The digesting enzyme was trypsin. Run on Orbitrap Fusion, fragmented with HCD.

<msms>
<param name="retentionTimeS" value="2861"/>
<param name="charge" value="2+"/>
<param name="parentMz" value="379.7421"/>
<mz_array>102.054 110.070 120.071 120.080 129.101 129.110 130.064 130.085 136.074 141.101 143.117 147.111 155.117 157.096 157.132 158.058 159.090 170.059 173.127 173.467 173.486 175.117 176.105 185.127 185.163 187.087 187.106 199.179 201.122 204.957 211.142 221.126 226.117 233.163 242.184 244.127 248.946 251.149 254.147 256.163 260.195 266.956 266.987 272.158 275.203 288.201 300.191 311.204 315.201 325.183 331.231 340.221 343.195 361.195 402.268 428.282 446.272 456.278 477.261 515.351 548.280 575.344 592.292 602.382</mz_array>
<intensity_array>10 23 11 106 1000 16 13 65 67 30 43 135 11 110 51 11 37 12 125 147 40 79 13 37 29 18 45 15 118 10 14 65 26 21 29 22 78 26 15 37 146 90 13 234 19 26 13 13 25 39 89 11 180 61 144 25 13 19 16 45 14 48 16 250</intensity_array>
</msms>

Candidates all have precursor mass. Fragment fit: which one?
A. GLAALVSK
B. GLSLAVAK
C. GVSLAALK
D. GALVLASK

The peptide is GVSLAALK (C). Counting the matched b and y ions gives 1 for A, 1 for B, 8 for C and 1 for D.

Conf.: 0.99
Assignments: 129.10 (a2) | 130.09 (y1-NH3) | 147.11 (y1) | 157.10 (b2) | 157.13 (internal LA-CO) | 173.13 (internal SL-CO) | 185.13 (internal LA) | 187.11 (internal VS) | 201.12 (internal SL) | 226.12 (b3-H2O) | 242.18 (y2-H2O) | 244.13 (b3) | 254.15 (internal SLA-H2O) | 256.16 (internal LAA) | 260.20 (y2) | 272.16 (internal SLA) | 300.19 (internal VSL) | 331.23 (y3) | 343.20 (internal SLAA) | 402.27 (y4) | 515.35 (y5) | 602.38 (y6)